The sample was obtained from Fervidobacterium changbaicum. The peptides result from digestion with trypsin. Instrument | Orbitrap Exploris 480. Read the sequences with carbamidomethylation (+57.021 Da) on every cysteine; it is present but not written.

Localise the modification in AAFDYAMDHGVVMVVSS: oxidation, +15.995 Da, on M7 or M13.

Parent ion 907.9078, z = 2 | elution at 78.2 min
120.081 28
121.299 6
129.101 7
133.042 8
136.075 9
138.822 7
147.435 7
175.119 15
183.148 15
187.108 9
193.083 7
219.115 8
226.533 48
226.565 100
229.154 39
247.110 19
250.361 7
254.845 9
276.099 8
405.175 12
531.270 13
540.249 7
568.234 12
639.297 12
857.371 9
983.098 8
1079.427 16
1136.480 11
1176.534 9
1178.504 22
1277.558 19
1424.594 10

M13, not M7, is consistent with b10 at 1079.427, b11 at 1178.504 and b12 at 1277.558. With the modification at M13, the peptide reads AAFDYAMDHGVVM[Oxidation]VVSS.

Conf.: very high, 99%
Fragment assignments: 120.081 -> immonium F; 1178.504 -> b11; 1277.558 -> b12; 1079.427 -> b10; 639.297 -> b12++; 568.234 -> b5; 405.175 -> b4; 1424.594 -> b13; 136.075 -> immonium Y; 1176.534 -> y11; 193.083 -> y2